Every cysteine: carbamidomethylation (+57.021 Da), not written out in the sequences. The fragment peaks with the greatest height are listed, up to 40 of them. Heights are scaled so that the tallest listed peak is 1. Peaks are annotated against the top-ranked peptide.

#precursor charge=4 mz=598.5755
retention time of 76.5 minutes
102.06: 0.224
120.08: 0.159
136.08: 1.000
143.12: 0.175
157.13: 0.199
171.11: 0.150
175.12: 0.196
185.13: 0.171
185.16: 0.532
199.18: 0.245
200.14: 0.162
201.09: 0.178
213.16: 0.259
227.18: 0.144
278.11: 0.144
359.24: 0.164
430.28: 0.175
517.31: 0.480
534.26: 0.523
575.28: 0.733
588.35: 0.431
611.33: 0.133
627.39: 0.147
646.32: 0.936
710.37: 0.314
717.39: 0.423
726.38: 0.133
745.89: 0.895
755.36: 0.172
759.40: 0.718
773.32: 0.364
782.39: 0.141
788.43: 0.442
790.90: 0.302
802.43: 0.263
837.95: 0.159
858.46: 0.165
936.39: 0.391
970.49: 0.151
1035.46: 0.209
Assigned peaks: 102.06 = Imm-E; 143.12 = a2; 171.11 = b2; 175.12 = y1; 359.24 = y3; 430.28 = y4; 517.31 = y5; 588.35 = y6; 710.37 = b14 2+; 717.39 = y7; 745.89 = b15 2+; 788.43 = y8; 802.43 = b16 2+; 837.95 = b17 2+
Shortlist:
- AVTALSGRPHAETQALAEASALAR | fairly confident
Elemental formula: C101H171N33O34; Calculated monoisotopic mass: 2390.2666 Da; Mass error: +2.6 ppm; Bond coverage: 10 of 23; Residues whose order the peaks leave open: A1-V2, T3-Q14, L22-A23
Likely interfering peptide: NLCEQGAYVLAGNADAK, charge 3, m/z 598.62; its peaks: 575.28 = y6; 646.32 = y7; 759.40 = y8; 773.32 = b7; 858.46 = y9; 936.39 = b8; 1035.46 = b9

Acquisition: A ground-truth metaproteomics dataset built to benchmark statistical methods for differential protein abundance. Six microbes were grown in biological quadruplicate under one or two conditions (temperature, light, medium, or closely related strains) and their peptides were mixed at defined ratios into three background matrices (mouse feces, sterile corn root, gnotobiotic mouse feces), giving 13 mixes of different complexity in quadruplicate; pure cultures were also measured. FASP (pure cultures, matrix 1) or S-Trap (matrices 2, 3) lysis and tryptic digestion, C18 desalting; peptides mixed at defined ratios; 1 µg on 75 cm C18 nanoLC, 140 min gradient, Orbitrap Exploris 480 DDA top15. Cleaved with trypsin. The mass spectrometer used was Orbitrap Exploris 480, with HCD as the fragmentation method.